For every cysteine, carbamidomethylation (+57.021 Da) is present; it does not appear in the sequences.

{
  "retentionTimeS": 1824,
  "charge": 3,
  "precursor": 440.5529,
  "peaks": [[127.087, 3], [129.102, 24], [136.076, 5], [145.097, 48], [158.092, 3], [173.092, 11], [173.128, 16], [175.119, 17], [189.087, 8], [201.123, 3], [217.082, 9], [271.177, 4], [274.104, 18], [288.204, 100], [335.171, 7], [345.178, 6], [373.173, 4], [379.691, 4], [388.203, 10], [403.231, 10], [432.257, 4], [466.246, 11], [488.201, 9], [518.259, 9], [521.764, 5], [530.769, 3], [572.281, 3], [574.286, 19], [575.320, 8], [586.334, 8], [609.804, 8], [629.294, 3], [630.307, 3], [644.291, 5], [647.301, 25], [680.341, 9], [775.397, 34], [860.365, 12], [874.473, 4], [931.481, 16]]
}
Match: TASEGVKEDDIR
Match confidence: confident, 99%
PTMs: none; Formula: C53H90N16O23; Calculated mass: 1318.6365 Da; Source protein: Ribonuclease E (rne, P71905); Protein positions: 502-513; Measured neutral mass: 1318.637 Da; Residues the ladder does not order: none
Assignments: 175.12 = y1, 288.20 = y2, 403.23 = y3, 518.26 = y4, 647.30 = y5, 775.40 = y6, 388.20 = y6^2+, 874.47 = y7, 931.48 = y8, 466.25 = y8^2+, 530.77 = y9^2+, 574.29 = y10^2+, 609.80 = y11^2+, 173.09 = b2, 158.09 = y1-NH3, 271.18 = y2-NH3, 629.29 = y5-H2O, 379.69 = y6-NH3^2+, 521.76 = y9-H2O^2+, 145.10 = a2, 189.09 = int(SE-CO), 217.08 = int(SE), 274.10 = int(SEG), 373.17 = int(KED), 488.20 = int(KEDD)

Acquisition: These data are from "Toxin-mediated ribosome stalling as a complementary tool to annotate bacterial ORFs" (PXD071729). The sample was obtained from Mycobacterium tuberculosis H37Rv. The proteins underwent trypsin digestion. Source instrument: Orbitrap Eclipse.